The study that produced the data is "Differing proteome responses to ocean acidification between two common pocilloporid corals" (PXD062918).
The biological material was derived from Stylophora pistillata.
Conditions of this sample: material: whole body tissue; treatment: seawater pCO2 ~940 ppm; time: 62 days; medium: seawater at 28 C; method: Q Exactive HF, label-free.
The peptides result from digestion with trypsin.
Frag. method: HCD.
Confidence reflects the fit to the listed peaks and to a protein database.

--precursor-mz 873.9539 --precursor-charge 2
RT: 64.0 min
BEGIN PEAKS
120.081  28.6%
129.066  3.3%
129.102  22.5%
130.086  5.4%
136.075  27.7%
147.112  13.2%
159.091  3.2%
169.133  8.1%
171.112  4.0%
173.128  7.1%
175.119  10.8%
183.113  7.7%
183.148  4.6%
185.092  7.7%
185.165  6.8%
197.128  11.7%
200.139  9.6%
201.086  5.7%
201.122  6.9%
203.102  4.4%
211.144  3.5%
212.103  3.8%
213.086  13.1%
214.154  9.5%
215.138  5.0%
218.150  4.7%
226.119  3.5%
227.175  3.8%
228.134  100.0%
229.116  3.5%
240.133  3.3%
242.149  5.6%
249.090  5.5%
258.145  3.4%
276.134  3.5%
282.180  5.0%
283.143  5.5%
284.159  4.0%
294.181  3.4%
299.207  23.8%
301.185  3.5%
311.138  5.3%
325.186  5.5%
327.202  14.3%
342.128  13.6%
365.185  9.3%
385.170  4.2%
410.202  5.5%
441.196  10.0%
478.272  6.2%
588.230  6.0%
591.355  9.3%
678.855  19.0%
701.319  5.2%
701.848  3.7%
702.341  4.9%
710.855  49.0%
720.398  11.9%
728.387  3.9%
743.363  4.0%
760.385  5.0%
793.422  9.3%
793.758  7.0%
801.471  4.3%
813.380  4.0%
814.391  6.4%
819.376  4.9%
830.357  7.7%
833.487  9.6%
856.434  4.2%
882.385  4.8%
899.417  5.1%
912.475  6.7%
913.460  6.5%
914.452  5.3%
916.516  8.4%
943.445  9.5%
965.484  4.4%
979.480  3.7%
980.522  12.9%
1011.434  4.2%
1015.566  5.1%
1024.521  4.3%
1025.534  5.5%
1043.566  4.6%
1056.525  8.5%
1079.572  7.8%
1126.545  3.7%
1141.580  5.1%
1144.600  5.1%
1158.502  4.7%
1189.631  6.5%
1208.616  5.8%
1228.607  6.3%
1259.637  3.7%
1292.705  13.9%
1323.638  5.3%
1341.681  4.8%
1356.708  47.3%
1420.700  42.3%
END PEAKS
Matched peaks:
m/z 129.102: y1-18
m/z 130.086: y1-17
m/z 147.112: y1
m/z 200.139: a3
m/z 201.122: y2-17
m/z 218.150: y2
m/z 228.134: b3
m/z 299.207: a4
m/z 301.185: y3-64
m/z 327.202: b4
m/z 342.128: internal PDE
m/z 365.185: y3
m/z 441.196: internal VPDE
m/z 478.272: y4
m/z 588.230: internal PDEVM[Oxidation]
m/z 591.355: y5
m/z 678.855: y12-64^2+
m/z 701.319: internal PDEVM[Oxidation]I
m/z 701.848: y12-18^2+
m/z 702.341: y12-17^2+
m/z 710.855: y12^2+
m/z 720.398: y6
m/z 728.387: y13-64^2+
m/z 760.385: y13^2+
m/z 833.487: y7
m/z 916.516: y8-64
m/z 980.522: y8
m/z 1079.572: y9
m/z 1208.616: y10
m/z 1323.638: y11
m/z 1356.708: y12-64
m/z 1420.700: y12
Ranking:
  GGLVPDEVM[Oxidation]IELIM[Oxidation]AK | 99%
Chemical formula: C76H131N17O25S2 | Calculated monoisotopic mass: 1745.8943 Da | Precursor error: -0.6 ppm | Backbone bonds with an ion: 13 of 15 | From protein: GTP:AMP phosphotransferase, mitochondrial (AK3, A0A2B4SJT3) | Neutral mass: 1745.893 Da | Stretches of unproven order: G1-L3